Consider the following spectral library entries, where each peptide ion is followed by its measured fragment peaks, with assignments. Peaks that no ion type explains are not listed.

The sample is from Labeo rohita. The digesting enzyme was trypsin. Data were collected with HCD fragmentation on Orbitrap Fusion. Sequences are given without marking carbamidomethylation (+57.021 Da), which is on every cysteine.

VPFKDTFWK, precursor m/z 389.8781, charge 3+
120.080 796 immonium F
129.101 999 y1-H2O+
130.085 295 y1-NH3+
147.112 518 y1+
159.091 473 immonium W
169.132 85 a2+
197.128 68 b2+
316.163 100 y2-NH3+
333.190 388 y2+
356.852 105 y8+++
404.201 72 y6-NH3++
412.716 64 y6++
480.258 145 y3+
486.251 122 y7++
488.246 113 internal PFKD
492.243 91 internal FKDT
581.305 171 y4+
678.322 122 y5-H2O+
696.330 378 y5+
736.363 67 internal PFKDTF
824.425 324 y6+
971.492 310 y7+
Reliability: very high